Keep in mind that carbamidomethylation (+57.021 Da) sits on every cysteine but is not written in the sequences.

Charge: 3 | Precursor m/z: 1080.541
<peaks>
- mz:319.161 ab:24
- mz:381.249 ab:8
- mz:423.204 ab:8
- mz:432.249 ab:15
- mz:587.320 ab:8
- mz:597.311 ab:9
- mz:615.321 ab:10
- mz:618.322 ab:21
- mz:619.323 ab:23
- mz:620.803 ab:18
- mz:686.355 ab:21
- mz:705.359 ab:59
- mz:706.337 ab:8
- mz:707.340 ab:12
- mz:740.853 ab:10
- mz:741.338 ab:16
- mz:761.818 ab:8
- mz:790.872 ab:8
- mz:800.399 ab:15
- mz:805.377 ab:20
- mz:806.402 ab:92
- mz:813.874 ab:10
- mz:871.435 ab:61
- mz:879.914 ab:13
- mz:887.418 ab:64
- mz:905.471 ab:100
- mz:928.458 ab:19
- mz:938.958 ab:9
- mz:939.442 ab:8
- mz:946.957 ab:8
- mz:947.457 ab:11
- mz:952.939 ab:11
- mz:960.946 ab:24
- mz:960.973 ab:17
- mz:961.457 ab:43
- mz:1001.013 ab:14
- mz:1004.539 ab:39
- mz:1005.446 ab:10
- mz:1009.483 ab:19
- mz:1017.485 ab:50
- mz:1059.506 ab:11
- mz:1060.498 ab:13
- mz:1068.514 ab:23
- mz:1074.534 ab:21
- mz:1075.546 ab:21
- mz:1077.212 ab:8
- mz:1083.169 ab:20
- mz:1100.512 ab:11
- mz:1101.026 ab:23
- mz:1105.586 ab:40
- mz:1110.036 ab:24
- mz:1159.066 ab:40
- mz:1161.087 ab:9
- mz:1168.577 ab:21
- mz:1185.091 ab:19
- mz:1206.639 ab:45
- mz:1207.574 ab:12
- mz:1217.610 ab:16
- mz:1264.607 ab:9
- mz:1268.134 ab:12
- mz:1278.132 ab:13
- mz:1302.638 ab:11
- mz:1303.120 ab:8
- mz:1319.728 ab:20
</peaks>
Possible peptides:
  P[+15.9949]GLLSMANAGPNTNGSQFFITTVVTSWLDGK, 60%
  PGLLSM[+15.9949]ANAGPNTNGSQFFITTVVTSWLDGK, 40%
Too few site-determining ions to place the modification firmly.
Interpreted peaks, taking the likeliest candidate: 319.161 is y3, 423.204 is int QFF, 432.249 is y4, 587.320 is a6, 597.311 is b6-H2O, 615.321 is b6, 618.322 is y5, 686.355 is b7, 705.359 is y6, 800.399 is b8, 806.402 is y7, 871.435 is b9, 905.471 is y8, 928.458 is b10, 1004.539 is y9, 1074.534 is precursor-H2O+++, 1105.586 is y10, 1185.091 is y22++, 1206.639 is y11, 1319.728 is y12

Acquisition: The analysed material came from Adineta vaga. Protease used: trypsin. Spectrometer: timsTOF Pro.